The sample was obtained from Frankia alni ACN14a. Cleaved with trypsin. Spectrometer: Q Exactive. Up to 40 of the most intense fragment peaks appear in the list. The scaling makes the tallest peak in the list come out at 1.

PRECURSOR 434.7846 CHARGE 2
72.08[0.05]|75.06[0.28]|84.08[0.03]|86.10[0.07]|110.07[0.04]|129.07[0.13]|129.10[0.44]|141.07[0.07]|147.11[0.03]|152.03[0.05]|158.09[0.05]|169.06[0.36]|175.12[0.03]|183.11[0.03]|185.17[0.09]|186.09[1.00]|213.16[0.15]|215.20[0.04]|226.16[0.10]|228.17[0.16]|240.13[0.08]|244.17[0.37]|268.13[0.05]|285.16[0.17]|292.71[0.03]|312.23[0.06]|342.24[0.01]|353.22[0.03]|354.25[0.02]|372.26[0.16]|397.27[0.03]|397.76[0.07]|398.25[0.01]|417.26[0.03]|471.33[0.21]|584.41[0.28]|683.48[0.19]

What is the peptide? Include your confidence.
GQVIVKPK
Assignment confidence: 99%

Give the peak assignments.
186.09,b2+
129.10,y1-H2O+
244.17,y2+
169.06,b2-NH3+
584.41,y5+
471.33,y4+
683.48,y6+
285.16,b3+
228.17,VK internal
372.26,y3+
213.16,VI internal
226.16,y2-H2O+
185.17,VI-CO internal
397.76,y7-NH3++
86.10,immonium L/I
312.23,VIV internal
158.09,a2+
72.08,immonium V
268.13,b3-NH3+
84.08,immonium K-NH3
147.11,y1+
353.22,b7-NH3++
292.71,y5++
354.25,y3-H2O+
342.24,y6++

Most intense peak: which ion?
That peak, m/z 186.09, is b2+: the first 2 residues (GQ), charge 1+.

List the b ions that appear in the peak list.
b2 and b3.

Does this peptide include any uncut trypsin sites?
No.